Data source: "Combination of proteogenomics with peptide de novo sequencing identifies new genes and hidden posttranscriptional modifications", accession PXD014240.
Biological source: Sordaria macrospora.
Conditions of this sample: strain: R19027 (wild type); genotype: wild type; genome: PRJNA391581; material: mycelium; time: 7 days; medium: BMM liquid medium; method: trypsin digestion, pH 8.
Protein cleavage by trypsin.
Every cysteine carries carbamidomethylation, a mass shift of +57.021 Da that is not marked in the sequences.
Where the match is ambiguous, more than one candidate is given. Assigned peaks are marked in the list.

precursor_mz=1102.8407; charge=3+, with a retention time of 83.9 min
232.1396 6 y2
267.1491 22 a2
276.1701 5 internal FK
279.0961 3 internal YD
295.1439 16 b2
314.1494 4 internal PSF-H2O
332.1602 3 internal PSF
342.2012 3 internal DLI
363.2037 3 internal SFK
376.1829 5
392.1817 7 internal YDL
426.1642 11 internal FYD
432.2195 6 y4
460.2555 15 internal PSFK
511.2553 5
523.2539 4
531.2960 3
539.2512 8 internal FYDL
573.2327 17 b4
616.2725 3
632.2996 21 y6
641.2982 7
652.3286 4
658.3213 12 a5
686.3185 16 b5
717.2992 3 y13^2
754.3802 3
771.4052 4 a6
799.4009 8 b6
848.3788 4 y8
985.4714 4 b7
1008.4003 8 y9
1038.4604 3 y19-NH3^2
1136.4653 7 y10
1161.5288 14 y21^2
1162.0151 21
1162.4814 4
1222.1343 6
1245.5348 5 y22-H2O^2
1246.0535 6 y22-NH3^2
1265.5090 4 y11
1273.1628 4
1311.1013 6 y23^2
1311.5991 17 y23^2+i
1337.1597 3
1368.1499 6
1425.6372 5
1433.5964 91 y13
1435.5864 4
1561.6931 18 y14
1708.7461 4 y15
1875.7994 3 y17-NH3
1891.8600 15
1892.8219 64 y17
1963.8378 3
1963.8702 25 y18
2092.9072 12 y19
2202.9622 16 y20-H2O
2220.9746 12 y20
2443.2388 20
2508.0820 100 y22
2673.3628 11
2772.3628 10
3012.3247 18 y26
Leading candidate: FFYDLIWTQEAPSFKPAEQCTDAEAEGR
Est. probability: 99%
Also possible: none found
PTMs: only the fixed ones; Precursor error: +0.8 ppm; Share of listed intensity explained: 81%; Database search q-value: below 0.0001; Protein's organism: Sordaria macrospora; Stretches of unproven order: Y3-D4, P12-S13, P16-A17, T21-D22, A23-E24, A25-E26, G27-R28